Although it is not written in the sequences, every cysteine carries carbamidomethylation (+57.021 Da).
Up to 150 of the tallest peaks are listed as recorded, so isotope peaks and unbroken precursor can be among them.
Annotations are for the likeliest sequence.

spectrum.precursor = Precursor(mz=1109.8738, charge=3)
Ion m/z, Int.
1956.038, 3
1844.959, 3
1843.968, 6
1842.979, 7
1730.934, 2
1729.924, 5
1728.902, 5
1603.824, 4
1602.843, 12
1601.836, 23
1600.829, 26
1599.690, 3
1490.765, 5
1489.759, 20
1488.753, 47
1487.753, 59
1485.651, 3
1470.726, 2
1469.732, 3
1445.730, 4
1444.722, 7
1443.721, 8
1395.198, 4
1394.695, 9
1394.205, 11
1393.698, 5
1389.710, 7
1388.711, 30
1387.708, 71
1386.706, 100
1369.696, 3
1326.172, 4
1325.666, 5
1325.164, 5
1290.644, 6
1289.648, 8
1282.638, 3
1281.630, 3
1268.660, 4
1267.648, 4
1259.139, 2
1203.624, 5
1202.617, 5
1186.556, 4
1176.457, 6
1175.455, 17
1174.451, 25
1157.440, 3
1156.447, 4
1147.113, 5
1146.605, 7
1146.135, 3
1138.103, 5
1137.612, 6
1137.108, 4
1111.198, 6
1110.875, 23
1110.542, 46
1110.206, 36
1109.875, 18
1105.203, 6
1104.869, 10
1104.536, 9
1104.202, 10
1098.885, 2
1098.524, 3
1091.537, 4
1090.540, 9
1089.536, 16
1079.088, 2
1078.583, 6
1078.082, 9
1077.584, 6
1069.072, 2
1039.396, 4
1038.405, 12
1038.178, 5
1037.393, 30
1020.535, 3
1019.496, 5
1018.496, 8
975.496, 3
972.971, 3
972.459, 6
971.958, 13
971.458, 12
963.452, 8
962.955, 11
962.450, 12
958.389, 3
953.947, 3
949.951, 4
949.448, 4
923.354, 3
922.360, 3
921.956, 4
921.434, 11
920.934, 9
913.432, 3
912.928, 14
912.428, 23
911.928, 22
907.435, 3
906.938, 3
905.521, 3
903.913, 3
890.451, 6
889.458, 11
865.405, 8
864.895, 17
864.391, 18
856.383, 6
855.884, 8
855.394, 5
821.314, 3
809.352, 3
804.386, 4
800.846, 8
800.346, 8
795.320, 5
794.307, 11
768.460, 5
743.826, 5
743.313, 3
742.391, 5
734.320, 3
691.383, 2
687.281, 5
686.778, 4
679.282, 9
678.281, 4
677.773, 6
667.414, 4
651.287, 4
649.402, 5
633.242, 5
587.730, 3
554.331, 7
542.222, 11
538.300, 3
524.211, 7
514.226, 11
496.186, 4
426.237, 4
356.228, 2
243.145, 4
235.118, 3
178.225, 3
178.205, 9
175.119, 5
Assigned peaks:
m/z 175.119: y(1)
m/z 538.300: y(4)
m/z 742.391: y(6)
m/z 889.458: y(7)
m/z 1018.496: y(8)
m/z 1089.536: y(9)
m/z 1202.617: y(10)
m/z 1289.648: y(11)
m/z 1386.706: y(12)
m/z 1487.753: y(13)
m/z 1600.829: y(14)
m/z 1842.979: y(16)
m/z 1956.038: y(17)
m/z 1077.584: y(19)(2+)
m/z 1267.648: y(22)(2+)
m/z 1325.164: y(23)(2+)
m/z 1393.698: y(24)(2+)
m/z 542.222: b(5)
m/z 679.282: b(6)
m/z 794.307: b(7)
m/z 922.360: b(8)
m/z 1037.393: b(9)
m/z 1174.451: b(10)
m/z 587.730: b(10)(2+)
m/z 686.778: b(12)(2+)
m/z 1485.651: b(13)
m/z 743.313: b(13)(2+)
m/z 1599.690: b(14)
m/z 800.346: b(14)(2+)
m/z 864.391: b(15)(2+)
m/z 920.934: b(16)(2+)
m/z 971.458: b(17)(2+)
m/z 1369.696: y(12)-17
m/z 1469.732: y(13)-18
m/z 1020.535: y(18)-17(2+)
m/z 1069.072: y(19)-17(2+)
m/z 1137.108: y(20)-18(2+)
m/z 1137.612: y(20)-17(2+)
m/z 1259.139: y(22)-17(2+)
m/z 524.211: b(5)-18
m/z 1156.447: b(10)-18
m/z 677.773: b(12)-18(2+)
m/z 734.320: b(13)-18(2+)
m/z 855.394: b(15)-18(2+)
m/z 855.884: b(15)-17(2+)
m/z 911.928: b(16)-18(2+)
m/z 962.450: b(17)-18(2+)
m/z 514.226: a(5)
m/z 651.287: a(6)
m/z 1104.202: prec-17(3+)
m/z 1109.875: prec(3+)
m/z 235.118: HP internal
m/z 243.145: NK internal
m/z 356.228: LNK internal
m/z 426.237: PTLN internal
m/z 554.331: PTLNK internal
m/z 667.414: PTLNKI internal
m/z 678.281: b(12)-18(2+)+i
m/z 687.281: b(12)(2+)+i
m/z 800.846: b(14)(2+)+i
m/z 856.383: b(15)-17(2+)+i
m/z 864.895: b(15)(2+)+i
m/z 912.428: b(16)-18(2+)+i
m/z 912.928: b(16)-18(2+)+2i
m/z 913.432: b(16)-18(2+)+3i
m/z 921.434: b(16)(2+)+i
m/z 962.955: b(17)-18(2+)+i
m/z 963.452: b(17)-18(2+)+2i
m/z 971.958: b(17)(2+)+i
m/z 972.459: b(17)(2+)+2i
m/z 1019.496: y(8)+i
m/z 1038.405: b(9)+i
m/z 1078.082: y(19)(2+)+i
m/z 1078.583: y(19)(2+)+2i
m/z 1079.088: y(19)(2+)+3i
m/z 1090.540: y(9)+i
m/z 1091.537: y(9)+2i
m/z 1104.536: prec-17(3+)+i
m/z 1104.869: prec-17(3+)+2i
m/z 1105.203: prec-17(3+)+3i
m/z 1110.206: prec(3+)+i
m/z 1110.542: prec(3+)+2i
m/z 1110.875: prec(3+)+3i
m/z 1175.455: b(10)+i
m/z 1176.457: b(10)+2i
m/z 1203.624: y(10)+i
m/z 1290.644: y(11)+i
m/z 1325.666: y(23)(2+)+i
m/z 1326.172: y(23)(2+)+2i
m/z 1387.708: y(12)+i
m/z 1388.711: y(12)+2i
m/z 1389.710: y(12)+3i
m/z 1394.205: y(24)(2+)+i
m/z 1394.695: y(24)(2+)+2i
m/z 1395.198: y(24)(2+)+3i
m/z 1470.726: y(13)-18+i
m/z 1488.753: y(13)+i
m/z 1489.759: y(13)+2i
m/z 1490.765: y(13)+3i
m/z 1601.836: y(14)+i
m/z 1602.843: y(14)+2i
m/z 1843.968: y(16)+i
m/z 1844.959: y(16)+2i
Peptide candidates:
1) TDTSHHDQDHPTLNKITPSLAEFGFSLYR (0.99)
Modifications: none
Calculated mass: 3326.5956 Da
Precursor mass error: +1.2 ppm
Explained intensity: 86%
Backbone bonds with an ion: 20 of 28
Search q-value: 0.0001
Residues whose order the peaks leave open: T1-H5, P11-T12, G24-F25, S26-Y28

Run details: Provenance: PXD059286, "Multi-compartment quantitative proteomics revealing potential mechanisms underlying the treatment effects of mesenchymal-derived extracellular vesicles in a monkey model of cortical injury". organism=Macaca mulatta. Conditions of this sample: material: depleted plasma; health: cortical injury of primary motor cortex; time: 14 days after injury (before second infusion). Digestion protease: trypsin. MS instrument: Orbitrap Fusion Lumos | fragmentation: HCD.